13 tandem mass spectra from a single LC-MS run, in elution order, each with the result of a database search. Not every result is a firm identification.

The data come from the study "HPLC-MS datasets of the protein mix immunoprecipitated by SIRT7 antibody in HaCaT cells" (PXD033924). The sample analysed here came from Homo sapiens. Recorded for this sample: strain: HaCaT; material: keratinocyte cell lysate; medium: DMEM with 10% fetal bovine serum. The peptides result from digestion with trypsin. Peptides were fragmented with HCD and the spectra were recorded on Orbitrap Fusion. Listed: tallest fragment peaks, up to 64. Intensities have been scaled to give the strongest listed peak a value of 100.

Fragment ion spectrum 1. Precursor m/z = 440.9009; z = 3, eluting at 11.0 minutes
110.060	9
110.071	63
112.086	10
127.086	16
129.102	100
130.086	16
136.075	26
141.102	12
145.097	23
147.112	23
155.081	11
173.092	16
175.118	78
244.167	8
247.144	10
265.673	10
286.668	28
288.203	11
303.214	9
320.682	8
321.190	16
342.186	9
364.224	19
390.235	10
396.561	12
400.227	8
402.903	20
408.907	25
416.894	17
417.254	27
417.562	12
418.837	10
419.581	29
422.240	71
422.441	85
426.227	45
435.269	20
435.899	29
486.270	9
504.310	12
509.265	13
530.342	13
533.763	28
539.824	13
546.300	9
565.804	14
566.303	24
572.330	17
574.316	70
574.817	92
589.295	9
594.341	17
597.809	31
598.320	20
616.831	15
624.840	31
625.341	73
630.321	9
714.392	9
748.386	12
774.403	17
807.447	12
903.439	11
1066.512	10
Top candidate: ATGQ[Deamidated]RPHHFLR
P(correct): 65%
Close rivals: ATGQRPHHFLR at M+1, probability 25%
Interpreted peaks, taking the likeliest candidate:
110.071 imm(H)
112.086 imm(R-NH3)
145.097 a2
155.081 b2-H2O
173.092 b2
175.118 y1
286.668 y4²⁺
288.203 y2
435.269 y3
546.300 y8²⁺
566.303 y9-NH3²⁺
572.330 y4
574.817 y9²⁺
625.341 y10²⁺

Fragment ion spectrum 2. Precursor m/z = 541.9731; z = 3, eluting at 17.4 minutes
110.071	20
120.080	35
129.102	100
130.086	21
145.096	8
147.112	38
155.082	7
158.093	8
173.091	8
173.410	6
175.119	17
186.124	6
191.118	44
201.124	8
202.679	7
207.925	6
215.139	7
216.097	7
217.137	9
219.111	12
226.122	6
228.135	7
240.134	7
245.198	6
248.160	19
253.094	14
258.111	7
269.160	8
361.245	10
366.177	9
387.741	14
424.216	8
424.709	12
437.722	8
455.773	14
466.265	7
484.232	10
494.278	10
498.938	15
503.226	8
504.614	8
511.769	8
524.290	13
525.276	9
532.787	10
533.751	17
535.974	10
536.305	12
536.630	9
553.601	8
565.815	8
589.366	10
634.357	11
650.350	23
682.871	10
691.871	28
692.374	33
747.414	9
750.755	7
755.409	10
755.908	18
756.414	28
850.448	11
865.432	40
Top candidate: IKDHIQN[Deamidated]GKLDLTK
P(correct): 95%
Close rivals: nothing close
Modifications: deamidation on N7
Interpreted peaks:
110.071 imm(H)
129.102 y1-H2O
130.086 y1-NH3
147.112 y1
248.160 y2
361.245 y3
366.177 int. DHI
387.741 y7²⁺
494.278 b4
535.974 precursor-H2O³⁺
536.305 precursor-NH3³⁺
565.815 y10²⁺
589.366 y5
634.357 y11²⁺
682.871 y12-H2O²⁺
691.871 y12²⁺
692.374 y12²⁺+i
747.414 y13-NH3²⁺
755.908 y13²⁺
756.414 y13²⁺+i
850.448 b7

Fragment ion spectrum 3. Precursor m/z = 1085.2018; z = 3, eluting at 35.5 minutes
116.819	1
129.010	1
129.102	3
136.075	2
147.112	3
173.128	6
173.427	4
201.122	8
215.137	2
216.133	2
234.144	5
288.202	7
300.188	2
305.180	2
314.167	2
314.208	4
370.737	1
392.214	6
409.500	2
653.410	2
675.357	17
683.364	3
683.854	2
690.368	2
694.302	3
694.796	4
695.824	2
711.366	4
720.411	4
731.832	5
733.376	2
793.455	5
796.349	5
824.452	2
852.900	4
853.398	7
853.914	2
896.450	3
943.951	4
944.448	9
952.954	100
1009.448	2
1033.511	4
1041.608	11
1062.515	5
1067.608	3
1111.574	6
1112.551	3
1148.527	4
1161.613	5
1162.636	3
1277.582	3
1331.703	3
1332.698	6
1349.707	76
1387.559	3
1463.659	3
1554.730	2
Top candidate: SRLEQEIATYRSLLEGQEDHYNNLSASK at M+2
P(correct): 90%
Close rivals: SRLEQ[Deamidated]EIATYRSLLEGQEDHYNNLSASK at M+1, probability 10%
Modifications: none
Interpreted peaks, taking the likeliest candidate:
129.102 y1-H2O
136.075 imm(Y)
147.112 y1
173.128 int. SL-CO
201.122 int. SL
216.133 y2-H2O
234.144 y2
305.180 y3
314.208 int. SLL
392.214 y4
694.302 y12-H2O²⁺
694.796 y12-NH3²⁺
731.832 y13²⁺
733.376 y7
796.349 y14²⁺
852.900 y15²⁺
853.398 y15²⁺+i
896.450 y8
943.951 y17-H2O²⁺
944.448 y17-NH3²⁺
952.954 y17²⁺
1033.511 y9
1112.551 y19²⁺
1148.527 y10
1277.582 y11

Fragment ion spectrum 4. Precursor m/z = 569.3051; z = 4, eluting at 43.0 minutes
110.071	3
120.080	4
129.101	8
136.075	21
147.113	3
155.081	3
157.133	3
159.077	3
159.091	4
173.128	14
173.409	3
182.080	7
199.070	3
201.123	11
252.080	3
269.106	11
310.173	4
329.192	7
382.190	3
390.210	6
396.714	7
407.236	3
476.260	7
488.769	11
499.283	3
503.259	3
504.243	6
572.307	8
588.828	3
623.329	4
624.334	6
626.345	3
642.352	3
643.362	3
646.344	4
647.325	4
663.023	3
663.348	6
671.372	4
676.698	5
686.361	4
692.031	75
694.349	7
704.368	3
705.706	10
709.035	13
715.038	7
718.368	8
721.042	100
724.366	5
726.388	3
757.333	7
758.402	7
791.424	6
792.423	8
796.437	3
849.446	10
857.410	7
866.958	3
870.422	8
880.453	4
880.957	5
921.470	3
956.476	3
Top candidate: LSSARPGGLGSS[Formyl]SLYGLGASRPR
P(correct): 70%
Close rivals: LSSARPGGLGS[Formyl]SSLYGLGASRPR, probability 10%; LSSARPGGLGSSS[Formyl]LYGLGASRPR, probability 5%
Interpreted peaks, taking the likeliest candidate:
136.075 imm(Y)
155.081 int. PG
159.077 int. SA
173.128 a2
201.123 b2
407.236 y8²⁺
488.769 y9²⁺
588.828 y11²⁺
643.362 y6
646.344 y12²⁺
663.023 y20³⁺
692.031 y21³⁺
718.368 y14²⁺
721.042 y22³⁺
726.388 b8
796.437 y8-NH3
880.453 b19²⁺
880.957 b19²⁺+i

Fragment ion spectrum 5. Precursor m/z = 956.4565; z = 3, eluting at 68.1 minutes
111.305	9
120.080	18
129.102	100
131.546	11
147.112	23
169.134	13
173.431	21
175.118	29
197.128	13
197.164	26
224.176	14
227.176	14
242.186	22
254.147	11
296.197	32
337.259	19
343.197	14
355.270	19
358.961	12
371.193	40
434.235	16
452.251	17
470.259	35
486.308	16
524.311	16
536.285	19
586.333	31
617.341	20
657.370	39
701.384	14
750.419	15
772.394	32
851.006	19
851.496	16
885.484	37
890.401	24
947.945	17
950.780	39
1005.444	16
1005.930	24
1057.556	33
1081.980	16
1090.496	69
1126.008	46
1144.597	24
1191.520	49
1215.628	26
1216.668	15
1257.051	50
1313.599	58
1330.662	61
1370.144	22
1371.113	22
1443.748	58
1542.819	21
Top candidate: KLLMM[+15.9949]AGIDDCYTSARGCTATLGNFAK
P(correct): 90%
Close rivals: nothing close
Interpreted peaks:
120.080 imm(F)
129.102 y1-H2O
147.112 y1
169.134 b3-H2O²⁺
224.176 b2-H2O
242.186 b2
337.259 b3-H2O
343.197 int. ATLG
355.270 b3
486.308 b4
536.285 y5
750.419 y7
950.780 precursor-NH3³⁺
1191.520 y23²⁺
1257.051 y24²⁺
1313.599 y25²⁺
1370.144 y26²⁺

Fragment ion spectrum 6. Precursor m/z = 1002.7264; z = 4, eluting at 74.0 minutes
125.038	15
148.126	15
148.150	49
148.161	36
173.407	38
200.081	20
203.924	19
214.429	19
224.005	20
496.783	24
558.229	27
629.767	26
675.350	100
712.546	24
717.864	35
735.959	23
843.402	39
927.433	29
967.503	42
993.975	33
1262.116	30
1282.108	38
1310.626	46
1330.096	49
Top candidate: EGSHFPGPFMTSIGPAESHPHTPQMPPSTPSSSFLTTK at M+1
P(correct): 35%
Close rivals: EGSHFPGPFMTSIGPAESHPHTPQ[Deamidated]MPPSTPSSSFLTTK, probability 20%
Interpreted peaks, taking the likeliest candidate:
558.229 b5
675.350 y13²⁺
967.503 y9

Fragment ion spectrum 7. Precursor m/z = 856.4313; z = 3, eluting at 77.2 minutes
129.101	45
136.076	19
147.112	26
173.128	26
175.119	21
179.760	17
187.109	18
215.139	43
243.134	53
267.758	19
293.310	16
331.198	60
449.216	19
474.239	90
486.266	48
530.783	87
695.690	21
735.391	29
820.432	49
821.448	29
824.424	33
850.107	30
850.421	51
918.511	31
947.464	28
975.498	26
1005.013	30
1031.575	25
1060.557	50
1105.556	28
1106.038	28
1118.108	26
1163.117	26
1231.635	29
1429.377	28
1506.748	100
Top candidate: unknown

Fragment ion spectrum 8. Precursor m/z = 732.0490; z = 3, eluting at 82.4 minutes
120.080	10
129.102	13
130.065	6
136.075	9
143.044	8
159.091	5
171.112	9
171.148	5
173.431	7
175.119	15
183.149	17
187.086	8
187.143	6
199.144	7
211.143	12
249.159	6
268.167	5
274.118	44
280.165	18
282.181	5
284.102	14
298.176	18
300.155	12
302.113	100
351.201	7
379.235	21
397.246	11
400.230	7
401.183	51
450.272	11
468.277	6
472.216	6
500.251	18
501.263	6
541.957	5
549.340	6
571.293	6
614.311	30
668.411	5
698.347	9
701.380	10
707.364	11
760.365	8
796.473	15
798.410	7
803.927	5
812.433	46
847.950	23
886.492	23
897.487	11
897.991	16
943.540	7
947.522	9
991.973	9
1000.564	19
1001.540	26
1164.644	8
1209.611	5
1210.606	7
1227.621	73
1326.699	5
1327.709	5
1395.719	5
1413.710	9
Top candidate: DWVVAPISVPEN[Deamidated]GKGPFPQR
P(correct): 99%
Close rivals: nothing close
Modifications: deamidation on N12
Interpreted peaks:
120.080 imm(F)
159.091 imm(W)
171.112 int. VA
171.148 int. VV-CO
175.119 y1
183.149 int. PI-CO
199.144 int. VV
211.143 int. PI
268.167 int. VAP
274.118 a2
280.165 int. PIS-H2O
282.181 int. API
284.102 b2-H2O
298.176 int. PIS
302.113 b2
397.246 int. PISV
400.230 y3
401.183 b3
500.251 b4
501.263 y9²⁺
571.293 b5
614.311 y11²⁺
698.347 y13-H2O²⁺
701.380 y6
707.364 y13²⁺
803.927 y15-NH3²⁺
812.433 y15²⁺
847.950 y16²⁺
886.492 y8
897.487 y17²⁺
897.991 y17²⁺+i
1209.611 y11-H2O
1210.606 y11-NH3
1227.621 y11
1326.699 y12
1327.709 y12+i
1395.719 y13-H2O
1413.710 y13

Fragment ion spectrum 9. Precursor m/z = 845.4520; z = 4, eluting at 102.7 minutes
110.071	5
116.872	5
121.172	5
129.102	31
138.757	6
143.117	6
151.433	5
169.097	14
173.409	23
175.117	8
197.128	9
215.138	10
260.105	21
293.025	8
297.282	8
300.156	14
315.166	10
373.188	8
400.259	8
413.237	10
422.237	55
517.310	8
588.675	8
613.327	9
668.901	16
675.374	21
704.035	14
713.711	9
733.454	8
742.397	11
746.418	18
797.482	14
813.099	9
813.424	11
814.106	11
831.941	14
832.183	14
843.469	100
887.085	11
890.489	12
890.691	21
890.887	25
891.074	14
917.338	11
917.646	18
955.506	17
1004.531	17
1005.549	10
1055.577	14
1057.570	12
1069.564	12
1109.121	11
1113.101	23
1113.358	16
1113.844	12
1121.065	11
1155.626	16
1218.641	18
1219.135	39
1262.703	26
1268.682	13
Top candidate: VPLFIRPEDDDEKQ[Deamidated]LLVEAIDVPAGTATLGR
P(correct): 70%
Close rivals: nothing close
Interpreted peaks:
175.117 y1
197.128 b2
300.156 int. VEA
413.237 y9-H2O²⁺
422.237 y9²⁺
517.310 y5
675.374 y7
746.418 y8
813.099 b21³⁺
843.469 y9
955.506 b16²⁺
1057.570 y11
1069.564 b18²⁺
1219.135 b21²⁺
1268.682 b22²⁺

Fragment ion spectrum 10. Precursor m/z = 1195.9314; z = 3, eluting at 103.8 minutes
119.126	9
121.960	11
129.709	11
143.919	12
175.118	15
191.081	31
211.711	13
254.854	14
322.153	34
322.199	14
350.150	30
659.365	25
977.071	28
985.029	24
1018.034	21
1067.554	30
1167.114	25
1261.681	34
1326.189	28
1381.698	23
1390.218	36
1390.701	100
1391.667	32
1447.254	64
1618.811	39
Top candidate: YWSQQIEESTTVVTTQ[Deamidated]SAEVGAAETTLTELRR
P(correct): 30%
Close rivals: nothing close
Interpreted peaks:
175.118 y1
322.153 a2
350.150 b2
659.365 y12²⁺
1018.034 y19²⁺
1067.554 y20²⁺
1261.681 y24²⁺
1326.189 y25²⁺
1381.698 y26-H2O²⁺
1390.701 y26²⁺
1447.254 y27²⁺
1618.811 y30²⁺

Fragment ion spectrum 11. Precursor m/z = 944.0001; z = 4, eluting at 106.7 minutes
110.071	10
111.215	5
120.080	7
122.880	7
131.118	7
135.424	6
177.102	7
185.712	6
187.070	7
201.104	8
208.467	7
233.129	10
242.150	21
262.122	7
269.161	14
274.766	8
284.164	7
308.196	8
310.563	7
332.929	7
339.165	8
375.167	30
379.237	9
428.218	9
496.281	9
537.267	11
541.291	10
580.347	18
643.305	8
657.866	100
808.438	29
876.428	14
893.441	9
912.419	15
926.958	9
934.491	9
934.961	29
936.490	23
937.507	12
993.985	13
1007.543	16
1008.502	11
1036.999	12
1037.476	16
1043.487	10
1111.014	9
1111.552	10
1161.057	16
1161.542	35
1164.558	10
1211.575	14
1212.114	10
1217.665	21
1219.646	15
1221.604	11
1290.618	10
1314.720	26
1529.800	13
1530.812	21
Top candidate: LQGELLPTYTHYLPP[Oxidation]GSPTPYNPPLAGAPMPLTHL at M+3
P(correct): 65%
Close rivals: LQGELLPTYTHYLPPGSP[Oxidation]TPYNPPLAGAPMPLTHL at M+3, probability 10%; LQGELLPTYTHYLPPGSPTP[Oxidation]YNPPLAGAPMPLTHL at M+3, probability 10%
Interpreted peaks, taking the likeliest candidate:
110.071 imm(H)
242.150 b2
269.161 y2
308.196 int. PPL
375.167 int. PYN
379.237 int. PPLA
428.218 b4
541.291 b5
580.347 y5
657.866 y13²⁺
808.438 y7
936.490 y9
1007.543 y10
1217.665 y12
1314.720 y13
1529.800 b13
1530.812 b13+i

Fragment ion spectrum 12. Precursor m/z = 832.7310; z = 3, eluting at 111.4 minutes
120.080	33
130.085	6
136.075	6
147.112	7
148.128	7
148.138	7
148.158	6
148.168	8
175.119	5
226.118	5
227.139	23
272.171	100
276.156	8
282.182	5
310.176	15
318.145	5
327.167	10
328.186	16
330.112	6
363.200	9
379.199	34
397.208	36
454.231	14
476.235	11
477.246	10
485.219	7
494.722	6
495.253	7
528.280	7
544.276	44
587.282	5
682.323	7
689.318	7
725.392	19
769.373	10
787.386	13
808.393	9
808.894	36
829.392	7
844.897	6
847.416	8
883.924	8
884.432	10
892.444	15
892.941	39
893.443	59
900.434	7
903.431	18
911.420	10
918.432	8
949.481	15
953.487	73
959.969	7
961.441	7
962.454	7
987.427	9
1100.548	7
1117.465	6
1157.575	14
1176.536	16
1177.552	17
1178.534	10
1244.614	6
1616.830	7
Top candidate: QTEVETVM[Oxidation]SEVSGFPMPQLDPR at M+3
P(correct): 90%
Close rivals: nothing close
Modifications: oxidation on M8
Interpreted peaks:
120.080 imm(F)
175.119 y1
272.171 y2
363.200 y6²⁺
454.231 int. PQLD
477.246 y8²⁺
682.323 int. PMPQLD
725.392 y6
769.373 b7-H2O
787.386 b7
844.897 y15-H2O²⁺
903.431 y16²⁺
953.487 y8
1100.548 y9
1157.575 y10
1244.614 y11

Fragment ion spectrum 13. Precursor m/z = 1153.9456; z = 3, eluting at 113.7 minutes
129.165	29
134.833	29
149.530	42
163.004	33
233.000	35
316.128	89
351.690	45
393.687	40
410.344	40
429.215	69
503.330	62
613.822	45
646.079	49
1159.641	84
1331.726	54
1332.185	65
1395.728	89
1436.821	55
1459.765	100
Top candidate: WELLQQMNVGTRPIN[Deamidated]LEPIFQGYIDSLKR
P(correct): 55%
Close rivals: WELLQQMNVGTRPINLEPIFQ[Deamidated]GYIDSLKR, probability 15%
Interpreted peaks, taking the likeliest candidate:
316.128 b2
429.215 b3
503.330 y4
613.822 y10²⁺
1159.641 y20²⁺
1331.726 y23²⁺
1395.728 y24²⁺
1459.765 y25²⁺